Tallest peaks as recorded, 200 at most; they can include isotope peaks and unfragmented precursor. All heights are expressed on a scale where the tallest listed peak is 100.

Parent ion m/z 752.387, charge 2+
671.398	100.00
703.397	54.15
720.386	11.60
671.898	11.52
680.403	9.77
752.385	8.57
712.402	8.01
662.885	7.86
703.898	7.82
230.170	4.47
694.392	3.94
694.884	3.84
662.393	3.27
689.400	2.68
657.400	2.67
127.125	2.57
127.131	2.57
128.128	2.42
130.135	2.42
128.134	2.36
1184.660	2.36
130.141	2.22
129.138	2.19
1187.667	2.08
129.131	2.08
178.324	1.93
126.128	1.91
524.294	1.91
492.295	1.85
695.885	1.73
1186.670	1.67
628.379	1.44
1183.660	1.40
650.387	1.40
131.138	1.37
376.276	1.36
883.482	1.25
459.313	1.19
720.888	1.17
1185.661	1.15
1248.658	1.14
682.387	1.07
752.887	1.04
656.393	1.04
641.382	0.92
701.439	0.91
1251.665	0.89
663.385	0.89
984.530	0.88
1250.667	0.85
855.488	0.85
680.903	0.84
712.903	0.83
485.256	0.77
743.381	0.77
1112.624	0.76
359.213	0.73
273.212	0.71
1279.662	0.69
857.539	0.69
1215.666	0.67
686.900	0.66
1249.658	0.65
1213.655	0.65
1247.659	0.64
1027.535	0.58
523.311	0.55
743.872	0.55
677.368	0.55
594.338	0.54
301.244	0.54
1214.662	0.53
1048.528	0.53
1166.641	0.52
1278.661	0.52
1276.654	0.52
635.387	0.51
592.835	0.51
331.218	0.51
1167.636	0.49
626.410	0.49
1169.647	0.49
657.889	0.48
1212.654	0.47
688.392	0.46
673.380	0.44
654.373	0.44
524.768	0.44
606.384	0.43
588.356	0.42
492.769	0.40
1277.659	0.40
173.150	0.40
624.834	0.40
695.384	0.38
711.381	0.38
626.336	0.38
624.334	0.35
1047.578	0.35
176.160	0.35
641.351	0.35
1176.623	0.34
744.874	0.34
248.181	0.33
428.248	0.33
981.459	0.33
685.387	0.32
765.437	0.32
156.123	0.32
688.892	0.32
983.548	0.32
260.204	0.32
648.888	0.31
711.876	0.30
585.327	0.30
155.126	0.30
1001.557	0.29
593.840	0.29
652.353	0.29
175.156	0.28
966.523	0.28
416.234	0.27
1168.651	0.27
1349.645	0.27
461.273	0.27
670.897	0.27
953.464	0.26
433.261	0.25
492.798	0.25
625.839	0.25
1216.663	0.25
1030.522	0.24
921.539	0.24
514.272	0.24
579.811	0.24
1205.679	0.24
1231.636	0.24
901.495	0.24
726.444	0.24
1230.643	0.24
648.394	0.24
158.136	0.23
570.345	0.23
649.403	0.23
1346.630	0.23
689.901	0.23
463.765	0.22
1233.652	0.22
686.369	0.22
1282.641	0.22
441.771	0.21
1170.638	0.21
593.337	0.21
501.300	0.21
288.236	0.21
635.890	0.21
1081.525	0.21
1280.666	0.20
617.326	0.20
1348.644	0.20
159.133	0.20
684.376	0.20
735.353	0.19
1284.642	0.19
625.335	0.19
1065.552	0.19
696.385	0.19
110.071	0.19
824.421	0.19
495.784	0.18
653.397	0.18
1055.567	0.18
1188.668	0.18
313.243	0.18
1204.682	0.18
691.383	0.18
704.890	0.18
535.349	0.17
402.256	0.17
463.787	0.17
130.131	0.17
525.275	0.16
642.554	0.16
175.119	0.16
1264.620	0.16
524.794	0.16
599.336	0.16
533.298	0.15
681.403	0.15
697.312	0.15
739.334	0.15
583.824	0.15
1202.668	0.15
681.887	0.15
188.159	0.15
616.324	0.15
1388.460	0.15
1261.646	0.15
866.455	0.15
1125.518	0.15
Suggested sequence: (tmt)-EGS(ph)RLEM(ox)K(tmt), strong, 90%
Formula: C54[13C]8H109N14[15N]2O22PS | Calculated monoisotopic mass: 1502.7570 Da | Explained intensity: 37% | Organism: Mus musculus
Ion assignments: 126.128 -> reporter ion | 127.125 -> reporter ion | 127.131 -> reporter ion | 128.128 -> reporter ion | 128.134 -> reporter ion | 129.131 -> reporter ion | 129.138 -> reporter ion | 130.131 -> reporter ion | 130.135 -> reporter ion | 130.141 -> reporter ion | 131.138 -> reporter ion | 230.170 -> tag ion | 331.218 -> a1 | 359.213 -> b1 | 376.276 -> y1 | 416.234 -> b2 | 459.313 -> y2-CH4SO | 461.273 -> y5++ | 485.256 -> b3-H3PO4 | 495.784 -> y6-H3PO4++ | 523.311 -> y2 | 524.294 -> y7-H3PO4++ | 524.794 -> y7-H3PO4++ iso1 | 588.356 -> y3-CH4SO | 641.351 -> b4-H3PO4 | 652.353 -> y3 | 701.439 -> y4-CH4SO | 703.397 -> p-H3PO4++ | 703.898 -> p-H3PO4++ iso1 | 720.386 -> p-CH4SO++ | 720.888 -> p-CH4SO++ iso1 | 739.334 -> b4 | 743.381 -> p-H2O++ | 743.872 -> p-NH3++ | 752.385 -> p++ | 752.887 -> p++ iso1 | 765.437 -> y4 | 857.539 -> y5-CH4SO | 883.482 -> b6-H3PO4 | 921.539 -> y5 | 953.464 -> a6 | 981.459 -> b6 | 1030.522 -> b7-H3PO4 | 1047.578 -> y7-H3PO4

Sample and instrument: Sample source (organism): Mus musculus. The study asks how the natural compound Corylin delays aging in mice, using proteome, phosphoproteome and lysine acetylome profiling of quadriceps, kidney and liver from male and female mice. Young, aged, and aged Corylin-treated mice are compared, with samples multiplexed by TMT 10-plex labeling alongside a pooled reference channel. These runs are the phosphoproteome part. The sample: strain: C57BL/6J; material: quadriceps muscle; extract: TiO2 phosphopeptide enrichment (acetyl-lysine flow-through); sex: male; mixed groups: young, aged, aged + Corylin, pooled reference. The peptides result from digestion with trypsin. Recorded on Orbitrap Fusion Lumos.